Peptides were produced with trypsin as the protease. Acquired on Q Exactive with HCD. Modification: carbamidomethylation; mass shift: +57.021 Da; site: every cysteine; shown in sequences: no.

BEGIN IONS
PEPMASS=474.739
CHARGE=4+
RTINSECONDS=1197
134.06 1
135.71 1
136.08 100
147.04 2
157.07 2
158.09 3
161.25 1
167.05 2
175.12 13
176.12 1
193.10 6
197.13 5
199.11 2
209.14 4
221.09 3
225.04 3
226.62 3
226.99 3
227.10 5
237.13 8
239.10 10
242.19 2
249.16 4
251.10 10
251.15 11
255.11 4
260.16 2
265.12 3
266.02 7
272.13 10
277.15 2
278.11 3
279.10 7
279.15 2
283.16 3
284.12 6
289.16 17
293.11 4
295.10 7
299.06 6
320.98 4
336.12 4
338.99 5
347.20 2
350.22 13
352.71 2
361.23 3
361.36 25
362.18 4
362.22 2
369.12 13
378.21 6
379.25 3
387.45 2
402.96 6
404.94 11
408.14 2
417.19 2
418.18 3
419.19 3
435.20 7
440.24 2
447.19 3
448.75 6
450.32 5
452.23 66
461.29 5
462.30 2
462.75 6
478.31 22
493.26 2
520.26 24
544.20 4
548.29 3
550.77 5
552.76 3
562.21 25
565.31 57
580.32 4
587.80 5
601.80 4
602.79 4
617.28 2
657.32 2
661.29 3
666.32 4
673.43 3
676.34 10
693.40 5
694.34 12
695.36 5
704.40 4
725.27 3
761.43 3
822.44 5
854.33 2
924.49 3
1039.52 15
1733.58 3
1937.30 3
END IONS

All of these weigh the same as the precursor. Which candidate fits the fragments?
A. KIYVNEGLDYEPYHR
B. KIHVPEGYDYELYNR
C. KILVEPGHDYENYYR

KIHVPEGYDYELYNR, candidate B.

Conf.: 99%
Peak annotations:
175.12	y1
289.16	y2
452.23	y3
226.62	y3^2+
565.31	y4
283.16	y4^2+
694.34	y5
661.29	y10^2+
242.19	b2
379.25	b3
478.31	b4
704.40	b6
352.71	b6^2+
761.43	b7
924.49	b8
462.75	b8^2+
1039.52	b9
520.26	b9^2+
601.80	b10^2+
666.32	b11^2+
158.09	y1-17
272.13	y2-17
435.20	y3-17
676.34	y5-18
361.23	b3-18
362.22	b3-17
461.29	b4-17
657.32	b11-18^2+
450.32	a4
193.10	int. GY-28
197.13	int. VP
199.11	int. PE-28
209.14	int. HV-28
221.09	int. GY
227.10	int. PE
237.13	int. HV
249.16	int. LY-28
251.10	int. YD-28
251.15	int. IH
265.12	int. YE-28
277.15	int. LY
278.11	int. YN
279.10	int. YD
284.12	int. PEG
293.11	int. YE
336.12	int. GYD
350.22	int. IHV
408.14	int. DYE
447.19	int. PEGY
562.21	int. PEGYD
136.08	imm(Y)